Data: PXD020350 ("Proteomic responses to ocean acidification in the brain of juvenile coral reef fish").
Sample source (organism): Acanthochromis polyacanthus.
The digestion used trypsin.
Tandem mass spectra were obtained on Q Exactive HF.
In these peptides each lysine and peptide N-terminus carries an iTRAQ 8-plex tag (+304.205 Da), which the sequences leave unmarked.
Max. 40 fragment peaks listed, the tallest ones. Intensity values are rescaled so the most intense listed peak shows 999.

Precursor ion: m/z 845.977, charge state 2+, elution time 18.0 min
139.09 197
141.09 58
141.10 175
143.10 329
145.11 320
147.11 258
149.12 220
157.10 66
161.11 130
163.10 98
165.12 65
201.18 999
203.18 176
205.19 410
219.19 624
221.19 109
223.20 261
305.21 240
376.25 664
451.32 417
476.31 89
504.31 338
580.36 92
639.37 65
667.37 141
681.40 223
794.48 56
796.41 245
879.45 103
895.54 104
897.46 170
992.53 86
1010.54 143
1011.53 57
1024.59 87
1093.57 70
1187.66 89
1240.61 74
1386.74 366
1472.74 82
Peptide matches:
1. AQYETITEK, very high
Modified residues: only the fixed ones | Chemical formula: C61[13C]14H123N17[15N]2O24 | Cleavages seen: 8 of 8 | Protein match: Si:ch211-156l18.7 (A0A3Q1F4C7) | Protein positions: 261-269 | Protein's organism: Acanthochromis polyacanthus | Measured neutral mass: 1689.939 Da | Order not fixed by the main ion series: none
Annotation:
  376.25 b1
  451.32 y1
  504.31 b2
  796.41 b4
  305.21 cleaved tag
  681.40 y3
  897.46 b5
  1010.54 b6
  667.37 b3
  895.54 y5
  879.45 b5-H2O
  580.36 y2
  476.31 a2
  1187.66 y7
  1024.59 y6
  992.53 b6-H2O
  1093.57 b7-H2O
  639.37 a3
  794.48 y4